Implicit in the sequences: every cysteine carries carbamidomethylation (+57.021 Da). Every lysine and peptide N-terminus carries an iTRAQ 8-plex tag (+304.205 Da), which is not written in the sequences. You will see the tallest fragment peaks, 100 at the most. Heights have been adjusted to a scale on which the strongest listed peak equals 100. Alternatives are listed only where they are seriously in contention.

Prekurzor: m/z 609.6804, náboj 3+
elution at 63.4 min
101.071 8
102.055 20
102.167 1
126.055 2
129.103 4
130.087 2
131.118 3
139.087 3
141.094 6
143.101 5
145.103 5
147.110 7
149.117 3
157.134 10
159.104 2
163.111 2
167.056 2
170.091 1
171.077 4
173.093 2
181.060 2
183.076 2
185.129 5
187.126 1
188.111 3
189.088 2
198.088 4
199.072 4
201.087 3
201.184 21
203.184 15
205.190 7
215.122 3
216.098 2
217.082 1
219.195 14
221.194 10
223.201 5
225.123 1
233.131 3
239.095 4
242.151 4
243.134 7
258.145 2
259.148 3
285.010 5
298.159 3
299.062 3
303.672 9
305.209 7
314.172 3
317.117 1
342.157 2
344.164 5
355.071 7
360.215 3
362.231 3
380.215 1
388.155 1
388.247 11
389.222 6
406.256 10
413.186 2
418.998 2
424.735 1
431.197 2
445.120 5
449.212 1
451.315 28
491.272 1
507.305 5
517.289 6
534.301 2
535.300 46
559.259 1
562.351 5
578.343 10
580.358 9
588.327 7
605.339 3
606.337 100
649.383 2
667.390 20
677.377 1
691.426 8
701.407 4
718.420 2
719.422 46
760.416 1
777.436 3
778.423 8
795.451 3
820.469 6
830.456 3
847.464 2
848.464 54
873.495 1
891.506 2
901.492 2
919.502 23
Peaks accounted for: b3 = 606.34, b5 = 848.46, b2 = 535.30, b4 = 719.42, y1 = 451.32, b6 = 919.50, y3 = 667.39, E immonium = 102.06, internal AL-CO = 157.13, a3 = 578.34, b1 = 406.26, y2 = 580.36, y4-NH3 = 778.42, Q immonium = 101.07, a4 = 691.43, b3-H2O = 588.33, whole tag = 305.21, internal LE = 243.13, b2-H2O = 517.29, a5 = 820.47, y4-H2O^2 = 389.22, y2-H2O = 562.35, a2 = 507.31, internal AL = 185.13, internal QS-H2O = 198.09, internal SE-H2O = 199.07, b4-H2O = 701.41, internal LQ = 242.15, internal EA = 201.09, internal EAL = 314.17, b5-H2O = 830.46, y4-H2O = 777.44, y4 = 795.45, internal SE-CO = 189.09, b6-H2O = 901.49, y5-NH3 = 891.51, internal EA-CO = 173.09, y3-H2O = 649.38, internal QS = 216.10, internal EA-H2O = 183.08, internal SE = 217.08, internal LE-H2O = 225.12
Proposed sequence: TEALEALQSEK
Confidence: 0.99
Could also be: none in contention
Theoretical neutral mass: 1826.0247 Da; Precursor mass error: -2.9 ppm; Share of listed intensity explained: 69%; Bond coverage: 10 of 10; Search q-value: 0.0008; From protein: Golgin subfamily A member 5 (Golga5, Q3ZU82); Residues: 317-327; Measured neutral mass: 1826.019 Da; Order taken from the database: none

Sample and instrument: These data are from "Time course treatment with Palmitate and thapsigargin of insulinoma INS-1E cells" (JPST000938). The sample is from Rattus rattus. Experimental condition: material: INS-1E insulinoma cells; strain: INS-1E. Protease used: trypsin. How were the spectra acquired? On LTQ Orbitrap Velos, using HCD.